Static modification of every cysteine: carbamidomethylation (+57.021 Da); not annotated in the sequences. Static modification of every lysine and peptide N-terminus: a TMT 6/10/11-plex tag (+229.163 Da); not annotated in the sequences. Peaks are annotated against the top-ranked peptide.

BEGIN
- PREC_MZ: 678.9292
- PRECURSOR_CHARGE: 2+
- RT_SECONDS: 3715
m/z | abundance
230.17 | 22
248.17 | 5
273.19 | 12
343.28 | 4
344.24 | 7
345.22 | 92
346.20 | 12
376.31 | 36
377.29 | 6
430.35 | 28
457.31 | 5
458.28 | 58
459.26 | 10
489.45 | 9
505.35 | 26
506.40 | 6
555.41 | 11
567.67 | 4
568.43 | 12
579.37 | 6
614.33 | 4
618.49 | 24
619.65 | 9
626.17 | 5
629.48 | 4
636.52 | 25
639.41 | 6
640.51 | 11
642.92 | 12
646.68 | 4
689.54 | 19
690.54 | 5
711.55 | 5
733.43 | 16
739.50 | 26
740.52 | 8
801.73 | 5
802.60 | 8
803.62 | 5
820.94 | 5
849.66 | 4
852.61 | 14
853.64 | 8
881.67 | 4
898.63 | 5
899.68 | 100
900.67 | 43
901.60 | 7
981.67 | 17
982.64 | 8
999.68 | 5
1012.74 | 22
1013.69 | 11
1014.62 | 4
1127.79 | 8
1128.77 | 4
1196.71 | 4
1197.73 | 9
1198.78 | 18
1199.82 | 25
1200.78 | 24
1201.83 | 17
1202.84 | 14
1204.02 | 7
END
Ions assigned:
y1 +K: 376.31
y2 +E: 505.35
y3 +L: 618.49
y4 +A: 689.54
y5 +L: 802.60
y6 +P: 899.68
y7 +L: 1012.74
b1 +D: 345.22
b2 +L: 458.28
b3 +P: 555.41
b5 +LA: 739.50
b6 +L: 852.61
b7 +E: 981.67
y6-H2O: 881.67
a2: 430.35
a4: 640.51
a5: 711.55
y1+i: 377.29
b2+i: 459.26
y2+i: 506.40
y3+i: 619.65
y4+i: 690.54
b5+i: 740.52
y5+i: 803.62
b6+i: 853.64
y6+i: 900.67
b7+i: 982.64
y7+i: 1013.69
First choice: DLPLALEK (prob. 99%)
Modified residues: only the fixed ones | Mass error: +0.6 ppm | Explained intensity: 65% | Source protein: Uncharacterized protein (PCAL00307_LOCUS20977, A0A7S4A6P3) | Position in protein: 134-141 | Neutral mass: 1355.844 Da

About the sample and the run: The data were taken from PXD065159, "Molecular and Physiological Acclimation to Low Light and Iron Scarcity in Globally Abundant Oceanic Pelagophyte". Taxonomy: Pelagomonas calceolata. Sample conditions: strain: CCMP1756; material: cells; medium: Aquil synthetic seawater; mixed conditions: iron replete, deplete and resupply at high and low light, day and night, plus pooled reference; fraction: 10. Cleavage enzyme: trypsin. Instrument: LTQ Orbitrap Velos, CID. The fragment scans are low resolution (about ±0.5 m/z).